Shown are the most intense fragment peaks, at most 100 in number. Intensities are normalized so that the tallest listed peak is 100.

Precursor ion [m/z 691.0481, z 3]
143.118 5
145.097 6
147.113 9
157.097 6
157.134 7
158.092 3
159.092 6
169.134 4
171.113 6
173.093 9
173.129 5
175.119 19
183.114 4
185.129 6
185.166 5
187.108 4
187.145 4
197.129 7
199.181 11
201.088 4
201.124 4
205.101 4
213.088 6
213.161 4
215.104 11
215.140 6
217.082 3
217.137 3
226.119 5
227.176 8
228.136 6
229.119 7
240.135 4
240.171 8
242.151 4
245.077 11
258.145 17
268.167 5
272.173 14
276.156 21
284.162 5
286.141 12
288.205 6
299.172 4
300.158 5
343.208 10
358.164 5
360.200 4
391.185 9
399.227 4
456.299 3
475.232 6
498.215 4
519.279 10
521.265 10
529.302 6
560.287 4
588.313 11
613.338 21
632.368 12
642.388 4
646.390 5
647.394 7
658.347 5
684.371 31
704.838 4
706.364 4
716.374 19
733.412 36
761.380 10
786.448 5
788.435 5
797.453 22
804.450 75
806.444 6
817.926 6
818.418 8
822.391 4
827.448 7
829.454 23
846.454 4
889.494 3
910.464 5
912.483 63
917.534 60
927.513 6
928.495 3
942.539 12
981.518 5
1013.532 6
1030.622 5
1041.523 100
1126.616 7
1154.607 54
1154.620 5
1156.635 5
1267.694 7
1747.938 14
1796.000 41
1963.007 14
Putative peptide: VRDIEALDELLATLKDEK - near certain, 98%
Modifications: none | Calculated mass: 2070.1208 Da | Taxon: Enterobacter cloacae | Observed mass: 2070.122 Da
Ions assigned: 147.113 is y1, 276.156 is y2, 391.185 is y3, 519.279 is y4, 632.368 is y5, 733.412 is y6, 804.450 is y7, 917.534 is y8, 1030.622 is y9, 613.338 is b5, 684.371 is b6, 797.453 is b7, 399.227 is b7++, 912.483 is b8, 1041.523 is b9, 521.265 is b9++, 1154.607 is b10, 1267.694 is b11, 1796.000 is b16, 258.145 is y2-H2O, 786.448 is y7-H2O, 889.494 is b16-H2O++, 343.208 is a3, 1013.532 is a9, 1126.616 is a10, 145.097 is internal AT-CO, 157.134 is internal AL-CO, 173.093 is internal AT, 185.129 is internal AL, 187.145 is internal TL-CO, 197.129 is internal TL-H2O, 199.181 is internal LL-CO, 201.088 is internal EA, 201.124 is internal DI-CO, 215.140 is internal TL, 217.082 is internal DE-CO, 227.176 is internal LL, 229.119 is internal DI, 245.077 is internal DE, 300.158 is internal ALD, 358.164 is internal DIE

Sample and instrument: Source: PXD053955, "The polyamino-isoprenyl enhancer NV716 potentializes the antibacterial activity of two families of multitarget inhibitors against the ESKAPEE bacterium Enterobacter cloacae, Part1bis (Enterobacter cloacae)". Sample species: Enterobacter cloacae. Proteolysis: trypsin. What were the spectra measured on? Q Exactive Plus. Fragment peaks have been charge-reduced to 1+ wherever their charge could be determined.